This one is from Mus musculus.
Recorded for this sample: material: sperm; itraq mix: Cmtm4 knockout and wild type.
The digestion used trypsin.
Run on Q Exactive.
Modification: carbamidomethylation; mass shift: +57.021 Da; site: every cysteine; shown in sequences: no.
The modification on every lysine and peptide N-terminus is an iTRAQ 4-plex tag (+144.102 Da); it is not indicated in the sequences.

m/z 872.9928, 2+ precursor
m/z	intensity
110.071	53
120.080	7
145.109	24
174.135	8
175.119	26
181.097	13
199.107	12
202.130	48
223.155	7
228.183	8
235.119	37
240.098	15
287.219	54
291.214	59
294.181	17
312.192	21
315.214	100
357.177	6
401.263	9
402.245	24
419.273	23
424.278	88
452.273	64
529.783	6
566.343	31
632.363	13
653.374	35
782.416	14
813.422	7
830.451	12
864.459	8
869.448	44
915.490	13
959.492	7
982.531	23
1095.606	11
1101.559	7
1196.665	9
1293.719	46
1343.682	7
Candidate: GIHPTIISESFQK
Chance of being right: 99%
Close rivals: none
Modified residues: only the fixed ones; Molecular formula: C74[13C]6H129N19[15N]2O22; Share of listed intensity explained: 87%; Bonds covered: 12 of 12; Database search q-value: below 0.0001; From protein: T-complex protein 1 subunit delta (Cct4, P80315); Taxon: Mus musculus; Stretches of unproven order: none
Marked peaks:
110.071	53	Imm-H
120.080	7	Imm-F
145.109	24	cleaved tag
174.135	8	a1
175.119	26	n/a
181.097	13	internal PT-18
199.107	12	internal PT
202.130	48	b1
223.155	7	n/a
228.183	8	n/a
235.119	37	internal HP
240.098	15	n/a
287.219	54	a2
291.214	59	y1
294.181	17	internal PTI-18
312.192	21	internal PTI
315.214	100	b2
357.177	6	n/a
401.263	9	y2-18
402.245	24	y2-17
419.273	23	y2
424.278	88	a3
452.273	64	b3
529.783	6	n/a
566.343	31	y3
632.363	13	b5-18
653.374	35	y4
782.416	14	y5
813.422	7	n/a
830.451	12	n/a
864.459	8	n/a
869.448	44	y6
915.490	13	n/a
959.492	7	n/a
982.531	23	y7
1095.606	11	y8
1101.559	7	n/a
1196.665	9	y9
1293.719	46	y10
1343.682	7	n/a